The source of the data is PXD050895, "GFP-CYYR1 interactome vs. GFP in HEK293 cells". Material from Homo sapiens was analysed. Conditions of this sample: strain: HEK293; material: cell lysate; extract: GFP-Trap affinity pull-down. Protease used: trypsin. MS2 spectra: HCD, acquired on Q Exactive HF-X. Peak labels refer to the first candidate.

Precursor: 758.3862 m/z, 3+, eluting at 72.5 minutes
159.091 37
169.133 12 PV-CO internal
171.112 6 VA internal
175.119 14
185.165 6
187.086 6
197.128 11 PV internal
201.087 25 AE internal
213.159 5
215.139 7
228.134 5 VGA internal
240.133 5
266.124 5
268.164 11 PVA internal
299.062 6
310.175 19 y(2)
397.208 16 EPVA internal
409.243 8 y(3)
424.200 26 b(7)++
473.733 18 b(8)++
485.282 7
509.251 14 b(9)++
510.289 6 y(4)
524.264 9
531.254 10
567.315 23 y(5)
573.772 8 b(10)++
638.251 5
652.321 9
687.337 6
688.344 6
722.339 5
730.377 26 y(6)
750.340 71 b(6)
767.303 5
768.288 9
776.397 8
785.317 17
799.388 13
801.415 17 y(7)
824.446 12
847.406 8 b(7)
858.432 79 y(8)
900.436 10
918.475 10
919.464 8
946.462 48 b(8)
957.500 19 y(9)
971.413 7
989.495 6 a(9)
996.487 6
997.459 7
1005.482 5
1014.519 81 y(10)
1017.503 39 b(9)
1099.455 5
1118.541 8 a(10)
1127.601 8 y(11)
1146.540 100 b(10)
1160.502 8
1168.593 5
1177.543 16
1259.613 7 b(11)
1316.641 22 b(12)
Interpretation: (ac)-ATSRYEPVAEIGVGAYGTVYK
How sure: confident
Could also be: none in contention
PTMs: acetylation on the N-terminus
Source protein: Cyclin-dependent kinase 4 (CDK4, P11802)
Location: 2-22
Precursor neutral mass: 2272.137 Da
Order not fixed by the main ion series: A1-E6, Y20-K21
Apparently also in the isolation window: QHNEEFWQYNTFQYWR (3+), giving y(1) 175.119, b(2) 266.124, y(3) 524.264, b(5) 638.251, y(4) 652.321, b(6) 785.317, y(5) 799.388, y(6) 900.436, b(8) 1099.455, y(8) 1177.543